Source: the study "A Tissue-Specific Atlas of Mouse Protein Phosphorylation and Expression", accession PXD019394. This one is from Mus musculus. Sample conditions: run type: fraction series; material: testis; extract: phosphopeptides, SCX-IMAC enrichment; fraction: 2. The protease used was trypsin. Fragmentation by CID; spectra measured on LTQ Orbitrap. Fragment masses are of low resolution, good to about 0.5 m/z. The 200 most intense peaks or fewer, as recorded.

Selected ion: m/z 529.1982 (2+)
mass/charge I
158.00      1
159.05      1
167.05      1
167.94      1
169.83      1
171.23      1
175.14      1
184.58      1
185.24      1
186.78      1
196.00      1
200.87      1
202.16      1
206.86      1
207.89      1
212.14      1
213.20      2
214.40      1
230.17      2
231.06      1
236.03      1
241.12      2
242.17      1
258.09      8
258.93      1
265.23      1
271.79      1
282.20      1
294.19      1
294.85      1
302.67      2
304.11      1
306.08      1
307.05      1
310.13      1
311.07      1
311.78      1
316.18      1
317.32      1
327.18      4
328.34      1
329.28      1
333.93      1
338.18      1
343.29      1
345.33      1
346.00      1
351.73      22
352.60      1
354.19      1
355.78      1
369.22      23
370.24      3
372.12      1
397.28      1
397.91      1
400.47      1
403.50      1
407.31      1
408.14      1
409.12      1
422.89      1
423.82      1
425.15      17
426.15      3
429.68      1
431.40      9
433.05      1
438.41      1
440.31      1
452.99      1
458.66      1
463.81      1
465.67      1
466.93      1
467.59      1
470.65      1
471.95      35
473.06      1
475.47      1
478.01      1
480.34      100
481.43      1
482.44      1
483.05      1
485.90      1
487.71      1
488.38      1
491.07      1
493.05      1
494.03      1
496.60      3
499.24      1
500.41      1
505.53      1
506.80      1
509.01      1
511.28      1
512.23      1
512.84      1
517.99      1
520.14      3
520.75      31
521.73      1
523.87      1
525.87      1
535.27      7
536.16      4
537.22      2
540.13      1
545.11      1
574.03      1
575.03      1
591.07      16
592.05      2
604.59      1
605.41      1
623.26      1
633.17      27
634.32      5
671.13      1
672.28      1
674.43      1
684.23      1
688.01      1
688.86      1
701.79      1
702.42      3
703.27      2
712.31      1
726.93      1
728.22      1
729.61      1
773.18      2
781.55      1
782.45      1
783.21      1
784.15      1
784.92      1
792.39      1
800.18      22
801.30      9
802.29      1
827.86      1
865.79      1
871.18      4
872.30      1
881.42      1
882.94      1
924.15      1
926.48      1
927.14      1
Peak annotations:
230.17	a2
258.09	b2
327.18	b3-H3PO4
351.73	y6-H3PO4²⁺
369.22	y3
370.24	y3 13C
425.15	b3
426.15	b3 13C
480.34	p-H3PO4²⁺
520.14	p-H2O²⁺
535.27	y5-H3PO4
591.07	b5-H3PO4
592.05	b5-H3PO4 13C
633.17	y5
634.32	y5 13C
702.42	y6-H3PO4
773.18	y7-H3PO4
800.18	y6
801.30	y6 13C
871.18	y7
872.30	y7 13C
Interpretation: WAS[Phospho]PS[Phospho]PPR
ID confidence: secure, 99%
Alternative assignments: none
Elemental formula: C41H62N12O17P2
Calculated monoisotopic mass: 1056.3831 Da
Explained intensity: 68%
Bonds covered: 4 of 7
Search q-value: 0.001
From protein: Zinc finger protein 318 (Znf318, Q99PP2)
Protein's organism: Mus musculus
Measured neutral mass: 1056.382 Da
Order taken from the database: P4-S5, P6-R8